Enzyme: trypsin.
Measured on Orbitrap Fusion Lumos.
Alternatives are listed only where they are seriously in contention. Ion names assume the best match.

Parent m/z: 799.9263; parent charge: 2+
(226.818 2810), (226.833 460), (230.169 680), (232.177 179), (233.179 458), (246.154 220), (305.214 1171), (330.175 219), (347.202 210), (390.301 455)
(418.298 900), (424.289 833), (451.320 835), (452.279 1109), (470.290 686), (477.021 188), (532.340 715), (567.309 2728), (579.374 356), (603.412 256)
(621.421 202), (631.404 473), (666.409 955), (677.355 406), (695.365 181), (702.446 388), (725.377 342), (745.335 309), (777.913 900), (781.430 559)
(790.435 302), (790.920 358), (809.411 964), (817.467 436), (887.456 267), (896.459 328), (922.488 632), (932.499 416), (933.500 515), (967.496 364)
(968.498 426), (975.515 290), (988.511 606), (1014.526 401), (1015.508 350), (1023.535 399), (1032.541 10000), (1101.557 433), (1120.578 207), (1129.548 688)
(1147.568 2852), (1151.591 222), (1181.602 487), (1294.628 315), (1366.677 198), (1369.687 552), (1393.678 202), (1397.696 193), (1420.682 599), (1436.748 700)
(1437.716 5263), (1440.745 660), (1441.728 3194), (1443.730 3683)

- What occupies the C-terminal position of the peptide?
  Arginine, written R.

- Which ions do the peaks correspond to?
    246.154 y2 +AR
  347.202 y3 +T
  677.355 y6 +TQT
  790.435 y7 +I
  975.515 y9 +AN
  1032.541 y10 +G
  1147.568 y11 +N(deam)
  452.279 b1 +(tmtpro)-F
  567.309 b2 +N(deam)
  695.365 b4 +GA
  809.411 b5 +N
  922.488 b6 +I
  1023.535 b7 +T
  1151.591 b8 +Q
  330.175 y3-NH3
  887.456 y8-NH3
  1014.526 y10-H2O
  1015.508 y10-NH3
  1129.548 y11-H2O
  424.289 a1
  790.920 parent-H2O++
  305.214 intact tag

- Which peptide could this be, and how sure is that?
  (tmtpro)-FN(deam)GANITQTTAR, probability 0.99

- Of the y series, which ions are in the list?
  y2, y3, y6, y7, y9, y10 and y11.

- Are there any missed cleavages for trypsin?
  Missed cleavages: none.

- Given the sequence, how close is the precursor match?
  Error in ppm: -0.3 (calculated m/z 799.9265).